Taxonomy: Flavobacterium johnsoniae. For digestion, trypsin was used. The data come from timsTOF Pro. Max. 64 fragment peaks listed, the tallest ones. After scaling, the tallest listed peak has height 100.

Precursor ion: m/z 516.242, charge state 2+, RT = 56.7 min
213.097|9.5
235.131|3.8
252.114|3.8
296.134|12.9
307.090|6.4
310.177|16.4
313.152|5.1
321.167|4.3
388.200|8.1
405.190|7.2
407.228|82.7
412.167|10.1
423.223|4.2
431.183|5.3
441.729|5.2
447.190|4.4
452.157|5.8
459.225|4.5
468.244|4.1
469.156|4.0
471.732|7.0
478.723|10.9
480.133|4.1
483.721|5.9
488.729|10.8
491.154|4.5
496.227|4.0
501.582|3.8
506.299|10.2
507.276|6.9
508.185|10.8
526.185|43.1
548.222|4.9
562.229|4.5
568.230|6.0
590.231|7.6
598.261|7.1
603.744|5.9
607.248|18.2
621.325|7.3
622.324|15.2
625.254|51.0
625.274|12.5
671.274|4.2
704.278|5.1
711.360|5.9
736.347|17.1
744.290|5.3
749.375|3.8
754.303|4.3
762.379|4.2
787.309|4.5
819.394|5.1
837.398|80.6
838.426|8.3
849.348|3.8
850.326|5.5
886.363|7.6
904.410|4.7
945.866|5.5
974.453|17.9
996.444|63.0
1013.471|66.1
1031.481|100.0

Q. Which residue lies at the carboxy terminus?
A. Lysine (K)

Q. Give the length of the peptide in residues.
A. 9 residues.

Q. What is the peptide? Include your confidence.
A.
1. GHTDDVPYK (0.99)

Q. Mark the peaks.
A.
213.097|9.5 [?]
235.131|3.8 [?]
252.114|3.8 [?]
296.134|12.9 [b3]
307.090|6.4 [?]
310.177|16.4 [y2]
313.152|5.1 [?]
321.167|4.3 [?]
388.200|8.1 [?]
405.190|7.2 [?]
407.228|82.7 [y3]
412.167|10.1 [?]
423.223|4.2 [?]
431.183|5.3 [?]
441.729|5.2 [?]
447.190|4.4 [?]
452.157|5.8 [?]
459.225|4.5 [?]
468.244|4.1 [?]
469.156|4.0 [?]
471.732|7.0 [?]
478.723|10.9 [y8-H2O²⁺]
480.133|4.1 [?]
483.721|5.9 [?]
488.729|10.8 [?]
491.154|4.5 [?]
496.227|4.0 [?]
501.582|3.8 [?]
506.299|10.2 [y4]
507.276|6.9 [?]
508.185|10.8 [b5-H2O]
526.185|43.1 [b5]
548.222|4.9 [?]
562.229|4.5 [?]
568.230|6.0 [?]
590.231|7.6 [?]
598.261|7.1 [?]
603.744|5.9 [?]
607.248|18.2 [b6-H2O]
621.325|7.3 [y5]
622.324|15.2 [?]
625.254|51.0 [b6]
625.274|12.5 [?]
671.274|4.2 [?]
704.278|5.1 [?]
711.360|5.9 [?]
736.347|17.1 [y6]
744.290|5.3 [?]
749.375|3.8 [?]
754.303|4.3 [?]
762.379|4.2 [?]
787.309|4.5 [?]
819.394|5.1 [y7-H2O]
837.398|80.6 [y7]
838.426|8.3 [?]
849.348|3.8 [?]
850.326|5.5 [?]
886.363|7.6 [?]
904.410|4.7 [?]
945.866|5.5 [?]
974.453|17.9 [y8]
996.444|63.0 [?]
1013.471|66.1 [?]
1031.481|100.0 [precursor]

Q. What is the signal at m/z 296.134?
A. The peak at m/z 296.134 belongs to b3, i.e. the first 3 residues (GHT), charge 1+.

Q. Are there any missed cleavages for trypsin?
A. No missed cleavages.

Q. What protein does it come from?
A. Chemotaxis protein MotB (SAMN05444388_11065, A0A1M5SNU0), residues 185 to 193.